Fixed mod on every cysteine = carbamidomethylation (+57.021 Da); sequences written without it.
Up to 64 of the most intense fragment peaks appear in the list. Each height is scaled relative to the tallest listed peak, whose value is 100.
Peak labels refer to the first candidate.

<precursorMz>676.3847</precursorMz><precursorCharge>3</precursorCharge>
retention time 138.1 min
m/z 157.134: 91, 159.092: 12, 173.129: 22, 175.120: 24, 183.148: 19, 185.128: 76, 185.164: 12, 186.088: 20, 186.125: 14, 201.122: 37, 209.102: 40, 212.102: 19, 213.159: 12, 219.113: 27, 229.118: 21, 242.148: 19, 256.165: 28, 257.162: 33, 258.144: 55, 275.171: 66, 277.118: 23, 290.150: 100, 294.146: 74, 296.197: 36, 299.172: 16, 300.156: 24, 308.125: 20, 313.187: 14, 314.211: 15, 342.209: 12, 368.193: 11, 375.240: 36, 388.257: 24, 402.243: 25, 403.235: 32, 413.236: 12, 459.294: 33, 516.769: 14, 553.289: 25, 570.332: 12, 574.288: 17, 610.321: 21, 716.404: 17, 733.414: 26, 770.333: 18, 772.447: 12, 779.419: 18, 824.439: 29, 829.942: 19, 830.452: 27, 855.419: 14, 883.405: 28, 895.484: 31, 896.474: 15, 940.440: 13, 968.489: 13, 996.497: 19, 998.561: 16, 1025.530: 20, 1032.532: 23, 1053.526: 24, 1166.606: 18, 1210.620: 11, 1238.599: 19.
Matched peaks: 157.134: a2+; 175.120: y1+; 185.128: b2+; 256.165: b3+; 300.156: internal AID; 402.243: y3+; 413.236: internal IAID; 516.769: y9++; 574.288: y5+; 772.447: y14++; 824.439: y7+; 829.942: y15++; 895.484: y8+; 1032.532: y9+
Possible peptides: {"AIAIDLLATLHAHIGDLNR": "99%"}
Chemical formula: C90H151N27O26 | Precursor mass error: -0.0 ppm | Bond coverage: 10 of 18 | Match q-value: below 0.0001 | Observed mass: 2026.132 Da

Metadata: Material from Cupriavidus metallidurans CH34 was analysed. Conditions of this sample: medium: Tris-buffered mineral salt medium with sodium gluconate. Proteins were proteolysed with trypsin. Recorded with HCD fragmentation (instrument: Orbitrap Exploris 480).